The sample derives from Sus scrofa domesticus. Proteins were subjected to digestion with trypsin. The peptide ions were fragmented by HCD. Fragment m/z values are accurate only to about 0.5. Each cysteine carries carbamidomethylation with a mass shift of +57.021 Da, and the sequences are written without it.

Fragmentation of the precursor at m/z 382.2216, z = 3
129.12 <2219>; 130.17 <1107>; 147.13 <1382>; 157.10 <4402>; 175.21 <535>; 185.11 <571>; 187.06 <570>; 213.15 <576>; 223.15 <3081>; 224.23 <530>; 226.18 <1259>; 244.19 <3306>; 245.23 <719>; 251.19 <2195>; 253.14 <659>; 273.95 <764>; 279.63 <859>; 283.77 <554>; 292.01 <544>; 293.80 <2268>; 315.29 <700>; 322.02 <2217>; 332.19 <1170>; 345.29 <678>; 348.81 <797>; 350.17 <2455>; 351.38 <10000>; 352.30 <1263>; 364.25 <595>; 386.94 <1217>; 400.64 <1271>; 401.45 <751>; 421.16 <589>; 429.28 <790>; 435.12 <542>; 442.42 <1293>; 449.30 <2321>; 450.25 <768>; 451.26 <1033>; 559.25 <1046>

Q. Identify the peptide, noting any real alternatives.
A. {"HIVVHDVTPK": "99%"}

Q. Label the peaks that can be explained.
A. 129.12 y1-H2O, 147.13 y1, 223.15 a2, 226.18 y2-H2O, 244.19 y2, 251.19 b2, 293.80 b5++, 332.19 b3-H2O, 345.29 y3, 348.81 y6++, 350.17 b3, 351.38 b6++, 400.64 b7++, 442.42 b8-H2O++, 449.30 b4, 450.25 b4 M+1, 451.26 b8++, 559.25 y5